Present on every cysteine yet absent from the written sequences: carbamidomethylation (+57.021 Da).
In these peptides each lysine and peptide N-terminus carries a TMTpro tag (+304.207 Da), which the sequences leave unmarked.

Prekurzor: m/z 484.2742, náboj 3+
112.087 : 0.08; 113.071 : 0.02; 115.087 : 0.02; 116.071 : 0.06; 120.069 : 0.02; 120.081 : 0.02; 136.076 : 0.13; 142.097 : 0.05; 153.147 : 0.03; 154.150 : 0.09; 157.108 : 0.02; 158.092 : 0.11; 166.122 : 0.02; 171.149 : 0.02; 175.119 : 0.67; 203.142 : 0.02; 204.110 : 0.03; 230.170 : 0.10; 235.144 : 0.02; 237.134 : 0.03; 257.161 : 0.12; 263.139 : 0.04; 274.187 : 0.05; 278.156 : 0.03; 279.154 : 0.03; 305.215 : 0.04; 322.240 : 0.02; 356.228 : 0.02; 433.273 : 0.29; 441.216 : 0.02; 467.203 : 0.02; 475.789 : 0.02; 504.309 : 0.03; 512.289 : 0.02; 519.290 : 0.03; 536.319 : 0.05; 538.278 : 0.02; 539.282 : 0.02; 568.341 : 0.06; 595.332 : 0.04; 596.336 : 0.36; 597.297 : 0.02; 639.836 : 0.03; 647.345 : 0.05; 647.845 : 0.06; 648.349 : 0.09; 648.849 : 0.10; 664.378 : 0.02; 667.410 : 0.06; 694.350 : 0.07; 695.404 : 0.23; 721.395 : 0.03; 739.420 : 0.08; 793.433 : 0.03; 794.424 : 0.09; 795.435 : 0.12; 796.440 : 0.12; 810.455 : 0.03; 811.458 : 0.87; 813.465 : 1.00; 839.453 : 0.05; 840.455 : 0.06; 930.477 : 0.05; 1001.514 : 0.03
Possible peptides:
1. QAPRPSFSTR: 0.99
Modifications: only the fixed ones; Formula: C57[13C]7H104N18[15N]2O18; Monoisotopic mass: 1449.8013 Da; Precursor mass error: -0.4 ppm; Matched intensity: 23%; Bond coverage: 5 of 9; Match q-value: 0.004; Measured neutral mass: 1449.801 Da; Order not shown by the fragments: P3-R4, S6-T9
Ion assignments: 175.12 y1 | 597.30 y5 | 694.35 y6 | 433.27 b1 | 504.31 b2 | 157.11 y1-H2O | 158.09 y1-NH3 | 930.48 y8-NH3 | 1001.51 y9-NH3 | 112.09 immonium R-NH3 | 120.08 immonium F | 305.22 whole tag

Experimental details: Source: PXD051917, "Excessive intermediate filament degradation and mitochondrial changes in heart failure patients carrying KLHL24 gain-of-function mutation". The sample originates from Homo sapiens. Digestion enzyme: trypsin. Data were collected with HCD fragmentation on Orbitrap Exploris 480.